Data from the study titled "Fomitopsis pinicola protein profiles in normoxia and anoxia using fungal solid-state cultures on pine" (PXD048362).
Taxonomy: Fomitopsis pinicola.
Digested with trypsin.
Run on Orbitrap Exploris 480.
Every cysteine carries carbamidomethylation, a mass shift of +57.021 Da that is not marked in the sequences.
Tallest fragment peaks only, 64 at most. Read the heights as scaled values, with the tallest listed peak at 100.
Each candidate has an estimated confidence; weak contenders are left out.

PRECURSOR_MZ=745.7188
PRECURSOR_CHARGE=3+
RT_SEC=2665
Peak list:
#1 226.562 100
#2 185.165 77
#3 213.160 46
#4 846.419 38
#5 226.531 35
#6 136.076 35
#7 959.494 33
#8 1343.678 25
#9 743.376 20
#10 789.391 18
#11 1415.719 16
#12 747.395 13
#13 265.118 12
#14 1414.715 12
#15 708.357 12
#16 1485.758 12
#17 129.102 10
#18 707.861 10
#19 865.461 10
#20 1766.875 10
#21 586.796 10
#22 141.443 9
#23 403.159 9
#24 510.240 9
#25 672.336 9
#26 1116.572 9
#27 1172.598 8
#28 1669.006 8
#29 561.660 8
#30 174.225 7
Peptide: VIYTSSVAAGNGGVIGPHYASSK
Est. probability: 0.90
PTMs: none
Molecular formula: C99H155N27O32
Calculated monoisotopic mass: 2234.1331 Da
Precursor error: +0.6 ppm
Cleavages seen: 8 of 22
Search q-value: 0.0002
Order not fixed by the main ion series: V1-I2, Y3-V7, G10-N11, G12-V14, P17-K23
Marked peaks: {"789.391": "y7", "846.419": "y8", "959.494": "y9", "1172.598": "y12", "586.796": "y12++", "1343.678": "y14", "672.336": "y14++", "1414.715": "y15", "707.861": "y15++", "1485.758": "y16", "743.376": "y16++", "213.160": "b2", "129.102": "y1-H2O", "185.165": "a2", "265.118": "int. YT", "136.076": "Y immonium", "708.357": "y15++ isotope", "1415.719": "y15 isotope"}